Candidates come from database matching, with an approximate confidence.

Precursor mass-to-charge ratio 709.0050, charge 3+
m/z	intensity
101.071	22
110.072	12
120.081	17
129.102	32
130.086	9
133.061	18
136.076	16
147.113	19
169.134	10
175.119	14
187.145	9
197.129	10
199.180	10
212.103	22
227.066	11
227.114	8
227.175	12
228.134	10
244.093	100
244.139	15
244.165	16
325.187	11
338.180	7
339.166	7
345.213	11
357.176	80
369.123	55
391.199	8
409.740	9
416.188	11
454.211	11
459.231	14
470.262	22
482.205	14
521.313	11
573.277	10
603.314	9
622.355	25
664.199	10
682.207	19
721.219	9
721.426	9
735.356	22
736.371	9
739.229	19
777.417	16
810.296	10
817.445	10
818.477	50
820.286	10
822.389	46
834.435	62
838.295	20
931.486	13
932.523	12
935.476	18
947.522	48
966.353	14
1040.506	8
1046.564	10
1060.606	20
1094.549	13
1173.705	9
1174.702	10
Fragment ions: 147.113 [y1], 521.313 [y4], 622.355 [y5], 721.426 [y6], 818.477 [y7], 409.740 [y7²⁺], 932.523 [y8], 1046.564 [y9], 244.139 [b2], 416.188 [b4], 682.207 [b6], 739.229 [b7], 838.295 [b8], 966.353 [b9], 129.102 [y1-H2O], 130.086 [y1-NH3], 227.114 [b2-NH3], 664.199 [b6-H2O], 721.219 [b7-H2O], 820.286 [b8-H2O], 101.071 [Q immonium], 120.081 [F immonium]
Candidates, best first:
  SRGDC(triox)DGVQINNPVTFQVK - 85%
  something else - 15%
Modifications: trioxidation on C5 | Bonds covered: 13 of 18 | Species: Mus musculus | Measured neutral mass: 2123.993 Da | Order not fixed by the main ion series: S1-R2, G3-D4, C5-D6, F16-V18

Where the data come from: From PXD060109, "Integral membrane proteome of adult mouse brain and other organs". The sample was sourced from Mus musculus. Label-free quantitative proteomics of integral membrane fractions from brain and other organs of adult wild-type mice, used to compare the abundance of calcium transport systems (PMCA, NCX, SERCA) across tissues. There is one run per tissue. Sample details: genotype: wild type; material: lung; extract: integral membrane fraction (carbonate-extracted); time: adult. The protease used was trypsin.